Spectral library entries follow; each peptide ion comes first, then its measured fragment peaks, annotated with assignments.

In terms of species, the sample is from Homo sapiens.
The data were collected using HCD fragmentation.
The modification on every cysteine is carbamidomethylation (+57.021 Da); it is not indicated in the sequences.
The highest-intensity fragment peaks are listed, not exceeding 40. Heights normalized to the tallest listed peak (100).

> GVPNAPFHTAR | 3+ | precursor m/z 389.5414
110.072 31 imm H
120.081 34 imm F
129.103 90 a2
157.098 11 b2
158.093 11 y1-17
167.082 8
175.119 24 y1
184.108 6 PN-28 internal
191.118 6
212.104 65 PN internal
217.135 8
242.636 10 y4(2+)
251.153 6
274.013 6
283.140 42 PNA internal
284.010 51
313.025 20
316.672 6
331.508 28
337.511 34 y9(3+)
337.847 56
347.204 38 y3
364.697 64 y6(2+)
382.191 7 PFH internal
385.257 7
400.220 9
405.209 12
440.212 8
448.727 10 y8-17(2+)
457.237 11 y8(2+)
484.264 50 y4
497.751 8
505.763 13 y9(2+)
631.334 13 y5
695.230 7
726.165 7
728.384 100 y6
799.426 24 y7
913.466 10 y8
1155.407 9
Assignment confidence: 99%

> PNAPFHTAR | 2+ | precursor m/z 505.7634
110.072 4 imm H
120.081 16 imm F
129.103 6
158.093 5 y1-17
167.082 10
175.120 10 y1
184.109 9 a2
186.088 3 NA internal
207.113 7
212.104 74 b2
217.134 3
235.108 3
238.119 7
242.636 4 y4(2+)
246.157 3 y2
255.146 4 a3
265.130 4 b3-18
266.114 3 b3-17
283.141 38 b3
335.172 3
347.205 9 y3
364.697 20 y6(2+)
400.216 11 y7(2+)
457.237 5 y8(2+)
460.290 4
462.723 4
484.266 15 y4
497.252 19 p-17(2+)
631.333 16 y5
637.334 3
646.355 11
711.361 6 y6-17
728.386 100 y6
775.396 9
799.423 42 y7
862.434 8
896.442 4 y8-17
913.468 29 y8
924.450 7
925.441 6
Assignment confidence: 99%

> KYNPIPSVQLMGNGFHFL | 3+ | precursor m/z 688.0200
110.072 37 imm H
120.081 18 imm F
129.102 14
167.082 16 PS-18 internal
183.149 19
185.092 19 PS internal
228.135 15 VQ internal
257.140 15 FH-28 internal
266.150 17
279.171 13 y2
285.135 45 FH internal
325.187 12 NPI internal
342.157 14 GFH internal
361.188 14
389.184 13 b3-17
406.207 22 b3
412.219 46 PSVQ internal
416.230 71 y3
485.225 15
503.261 15 b4
513.222 35
525.305 12 PSVQL internal
588.349 20 a5
599.323 17 b5-17
616.347 84 b5
620.320 19 y5
632.297 14
644.259 28
660.290 24
734.358 15 y6
782.418 49 b7-18
791.386 100 y7
800.430 46 b7
899.498 50 b8
904.416 13
922.424 70 y8
1027.558 56 b9
1035.505 37 y9
1140.639 19 b10
1146.556 16
Assignment confidence: 90%

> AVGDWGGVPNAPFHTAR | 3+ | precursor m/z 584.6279
130.066 14
132.082 8
143.119 6 a2
159.092 55 imm W
170.061 5
175.119 5 y1
212.104 32 PN internal
246.156 5 y2
274.119 5
283.141 24 PNA internal
284.103 8
301.129 7 WGG internal
341.230 5
347.204 10 y3
364.697 12 y6(2+)
372.204 5
400.215 9 y7(2+)
457.236 5 y8(2+)
484.265 10 y4
496.758 5 y9-18(2+)
497.252 15 y9-17(2+)
505.764 100 y9(2+)
587.380 8
612.318 10 y12(2+)
630.412 9
631.332 7 y5
658.405 40
728.386 71 y6
729.378 23
729.485 6
757.473 17
799.421 20 y7
814.500 9
857.536 6
913.463 20 y8
924.441 6
929.523 69
1010.520 59 y9
1043.568 5
1229.643 6
Assignment confidence: 99%